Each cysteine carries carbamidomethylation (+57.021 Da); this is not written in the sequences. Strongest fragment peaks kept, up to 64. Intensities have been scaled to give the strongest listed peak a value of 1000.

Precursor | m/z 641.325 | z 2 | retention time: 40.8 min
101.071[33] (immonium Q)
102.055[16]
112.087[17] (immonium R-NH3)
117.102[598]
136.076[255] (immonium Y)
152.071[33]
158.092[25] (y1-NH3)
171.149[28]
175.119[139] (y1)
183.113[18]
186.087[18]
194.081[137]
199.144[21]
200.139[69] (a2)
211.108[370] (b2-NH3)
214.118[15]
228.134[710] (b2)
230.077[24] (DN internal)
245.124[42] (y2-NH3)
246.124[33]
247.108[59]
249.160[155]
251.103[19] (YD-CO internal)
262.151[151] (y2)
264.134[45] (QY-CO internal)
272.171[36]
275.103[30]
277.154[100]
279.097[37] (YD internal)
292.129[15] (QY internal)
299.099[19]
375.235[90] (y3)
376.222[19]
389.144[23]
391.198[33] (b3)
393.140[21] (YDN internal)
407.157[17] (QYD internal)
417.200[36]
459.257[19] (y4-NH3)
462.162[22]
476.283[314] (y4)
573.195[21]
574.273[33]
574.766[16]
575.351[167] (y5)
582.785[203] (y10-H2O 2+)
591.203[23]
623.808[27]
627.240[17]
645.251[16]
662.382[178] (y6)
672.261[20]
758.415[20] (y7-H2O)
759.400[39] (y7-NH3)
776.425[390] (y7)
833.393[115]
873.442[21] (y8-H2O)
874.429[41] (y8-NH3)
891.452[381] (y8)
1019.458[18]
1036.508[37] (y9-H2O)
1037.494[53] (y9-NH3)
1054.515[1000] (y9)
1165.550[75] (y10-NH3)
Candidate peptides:
* VQYDNSVTISR - near certain
Molecular formula: C54H88N16O20
Share of listed intensity explained: 75%
Backbone bonds with an ion: 9 of 10
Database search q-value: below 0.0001
Protein match: SEC14-like protein 2 (sec14l7, A0A8C4DZT9)
Location: 277-287
Neutral mass: 1280.635 Da

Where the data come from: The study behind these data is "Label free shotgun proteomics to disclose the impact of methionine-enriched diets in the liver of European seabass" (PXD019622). In terms of species, the sample is from Dicentrarchus labrax. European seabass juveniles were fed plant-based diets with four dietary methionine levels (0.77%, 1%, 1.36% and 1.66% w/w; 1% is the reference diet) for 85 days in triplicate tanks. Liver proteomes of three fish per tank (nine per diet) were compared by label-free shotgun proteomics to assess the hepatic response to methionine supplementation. Digest: trypsin. MS/MS acquired on Q Exactive.